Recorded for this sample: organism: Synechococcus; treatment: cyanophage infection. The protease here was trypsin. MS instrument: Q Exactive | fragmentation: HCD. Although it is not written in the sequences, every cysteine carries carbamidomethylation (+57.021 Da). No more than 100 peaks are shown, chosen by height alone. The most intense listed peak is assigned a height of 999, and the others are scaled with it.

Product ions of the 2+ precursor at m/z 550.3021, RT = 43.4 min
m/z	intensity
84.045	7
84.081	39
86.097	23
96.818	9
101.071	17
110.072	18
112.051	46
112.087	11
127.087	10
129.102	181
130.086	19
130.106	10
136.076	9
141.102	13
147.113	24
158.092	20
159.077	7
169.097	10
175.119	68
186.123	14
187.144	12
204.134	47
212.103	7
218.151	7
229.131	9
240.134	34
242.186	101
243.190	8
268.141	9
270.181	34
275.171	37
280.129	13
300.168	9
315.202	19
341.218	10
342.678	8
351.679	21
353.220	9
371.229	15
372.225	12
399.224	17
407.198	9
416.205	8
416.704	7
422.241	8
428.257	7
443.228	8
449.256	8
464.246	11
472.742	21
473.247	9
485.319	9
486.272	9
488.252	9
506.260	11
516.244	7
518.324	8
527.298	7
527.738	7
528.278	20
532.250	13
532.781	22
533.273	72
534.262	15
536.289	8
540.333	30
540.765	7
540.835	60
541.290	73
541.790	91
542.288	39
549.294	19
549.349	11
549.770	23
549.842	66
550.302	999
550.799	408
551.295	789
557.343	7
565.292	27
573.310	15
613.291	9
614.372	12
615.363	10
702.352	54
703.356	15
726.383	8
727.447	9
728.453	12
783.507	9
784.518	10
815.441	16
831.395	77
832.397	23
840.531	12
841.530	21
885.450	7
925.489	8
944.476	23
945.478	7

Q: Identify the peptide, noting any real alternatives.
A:
1) QRLEAQQAR | 99%

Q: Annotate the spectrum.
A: 84.045 is imm(E-H2O), 86.097 is imm(L/I), 101.071 is a1+, 112.087 is imm(R-NH3), 158.092 is y1-NH3+, 175.119 is y1+, 229.131 is y2-NH3+, 268.141 is b2-NH3+, 342.678 is y6-H2O++, 351.679 is y6++, 486.272 is y8++, 527.298 is b4+, 541.790 is prec-NH3++, 542.288 is prec-NH3++ isotope, 550.302 is prec++, 550.799 is prec++ isotope, 573.310 is y5+, 702.352 is y6+, 703.356 is y6+ isotope, 726.383 is b6+, 815.441 is y7+, 925.489 is b8+